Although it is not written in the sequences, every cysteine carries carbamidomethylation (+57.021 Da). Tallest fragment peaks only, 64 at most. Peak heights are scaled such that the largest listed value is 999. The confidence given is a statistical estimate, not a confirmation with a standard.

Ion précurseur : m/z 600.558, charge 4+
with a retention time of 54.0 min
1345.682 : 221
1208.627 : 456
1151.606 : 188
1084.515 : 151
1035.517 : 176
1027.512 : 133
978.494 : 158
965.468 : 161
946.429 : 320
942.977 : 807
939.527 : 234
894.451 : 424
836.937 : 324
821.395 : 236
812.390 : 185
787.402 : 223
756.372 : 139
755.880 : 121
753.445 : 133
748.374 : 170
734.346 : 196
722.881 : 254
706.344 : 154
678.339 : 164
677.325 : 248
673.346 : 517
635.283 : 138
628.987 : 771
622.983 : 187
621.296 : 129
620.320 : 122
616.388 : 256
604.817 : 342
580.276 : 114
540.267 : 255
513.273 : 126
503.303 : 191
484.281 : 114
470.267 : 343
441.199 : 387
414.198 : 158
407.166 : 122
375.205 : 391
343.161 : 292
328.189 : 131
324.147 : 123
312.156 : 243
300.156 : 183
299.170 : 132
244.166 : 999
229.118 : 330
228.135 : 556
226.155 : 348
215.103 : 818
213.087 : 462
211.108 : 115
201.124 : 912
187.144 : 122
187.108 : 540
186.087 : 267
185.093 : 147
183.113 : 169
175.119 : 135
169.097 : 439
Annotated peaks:
  244.17 y2 +PK
  375.21 y3 +M
  503.30 y4 +K
  616.39 y5 +L
  753.45 y6 +H
  939.53 y7 +W
  470.27 y7^2+
  1151.61 y9 +PD
  1208.63 y10 +G
  604.82 y10^2+
  1345.68 y11 +H
  673.35 y11^2+
  722.88 y12^2+ +V
  787.40 y13^2+ +E
  836.94 y14^2+ +V
  894.45 y15^2+ +D
  942.98 y16^2+ +P
  628.99 y16^3+
  978.49 y17^2+ +A
  1035.52 y18^2+ +N
  215.10 b2 +VD
  328.19 b3 +I
  513.27 b5 +NA
  226.16 y2-H2O
  187.11 a2
  169.10 internal AP
  185.09 internal PD-CO
  186.09 internal NA
  201.12 internal DI-CO
  213.09 internal PD
  228.14 internal IN
  229.12 internal DI
  299.17 internal INA
  312.16 internal PDV
  324.15 internal WH
  343.16 internal DIN
  407.17 internal HGPD
  414.20 internal DINA
  441.20 internal PDVE
  540.27 internal PDVEV
  677.33 internal PDVEVH
Match: VDINAPDVEVHGPDWHLKMPK picked at isotope +2 (0.99)
Calculated mass: 2396.1947 Da
Protein: Neuroblast differentiation-associated protein AHNAK (AHNAK, Q09666)

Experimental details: The sample material stems from Homo sapiens. The sample: material: healthy skin; clinical group: healthy volunteer. enzyme=trypsin. Mass spectrometer Q Exactive, fragmentation HCD.